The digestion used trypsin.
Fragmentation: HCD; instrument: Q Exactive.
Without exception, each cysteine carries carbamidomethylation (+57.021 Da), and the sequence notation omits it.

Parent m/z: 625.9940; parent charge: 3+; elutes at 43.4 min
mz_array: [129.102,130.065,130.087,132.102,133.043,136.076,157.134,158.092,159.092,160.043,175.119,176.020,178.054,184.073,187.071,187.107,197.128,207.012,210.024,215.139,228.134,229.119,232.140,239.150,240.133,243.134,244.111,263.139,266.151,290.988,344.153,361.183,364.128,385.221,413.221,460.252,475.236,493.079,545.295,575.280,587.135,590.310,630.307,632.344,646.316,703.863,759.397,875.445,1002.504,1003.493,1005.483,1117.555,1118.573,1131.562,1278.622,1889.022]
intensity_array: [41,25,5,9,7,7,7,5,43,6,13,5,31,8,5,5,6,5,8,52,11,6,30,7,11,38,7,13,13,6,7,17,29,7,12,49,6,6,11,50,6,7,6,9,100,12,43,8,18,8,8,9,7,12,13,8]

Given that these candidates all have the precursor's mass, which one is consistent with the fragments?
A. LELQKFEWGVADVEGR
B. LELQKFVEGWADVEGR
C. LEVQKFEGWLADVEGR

C, which is LEVQKFEGWLADVEGR. Matched b and y ions stand at 8 for A, 7 for B and 13 for C.

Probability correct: 0.99
Annotated peaks: y6 646.316, a2 215.139, y5 575.280, y4 460.252, y7 759.397, immonium W 159.092, b2 243.134, y2 232.140, y9 1002.504, y3 361.183, y1 175.119, y11 1278.622, y12++ 703.863, y10 1131.562, internal-VQ 228.134, b9 1117.555, y3-NH3 344.153, internal-EV 229.119, internal-EG 187.071, y1-NH3 158.092